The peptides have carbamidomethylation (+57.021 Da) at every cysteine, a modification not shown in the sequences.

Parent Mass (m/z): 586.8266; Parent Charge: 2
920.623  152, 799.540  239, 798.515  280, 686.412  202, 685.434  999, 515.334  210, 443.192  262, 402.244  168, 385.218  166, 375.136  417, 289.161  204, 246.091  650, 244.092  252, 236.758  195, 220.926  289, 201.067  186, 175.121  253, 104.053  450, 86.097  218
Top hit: MNELVALLNR
How sure: 0.99
Modifications: none
Elemental formula: C50H89N15O15S
Calculated monoisotopic mass: 1171.6383 Da
Mass error: +0.3 ppm
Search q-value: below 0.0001
Precursor neutral mass: 1171.639 Da
Annotation: 175.121 y1 +R | 289.161 y2 +N | 402.244 y3 +L | 515.334 y4 +L | 685.434 y6 +VA | 798.515 y7 +L | 246.091 b2 +MN | 375.136 b3 +E | 385.218 y3-NH3 | 244.092 internal NE | 86.097 immonium L/I | 104.053 immonium M

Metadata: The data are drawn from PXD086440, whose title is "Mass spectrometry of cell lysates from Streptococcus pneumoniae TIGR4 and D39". The study's record names Streptococcus pneumoniae TIGR4 and Streptococcus pneumoniae D39. Cell lysates of Streptococcus pneumoniae strains TIGR4, a TIGR4 prp deletion mutant and D39 were fractionated by size-exclusion chromatography to identify an unknown protease. Protein bands from SDS-PAGE of the collected fractions were excised and identified by LC-MS/MS. Experimental condition: strain: D39; genotype: wild type; material: cell lysate; extract: size-exclusion fractions 4-5, >10 kDa, SDS-PAGE band. Digested with trypsin. Measured on Q Exactive HF.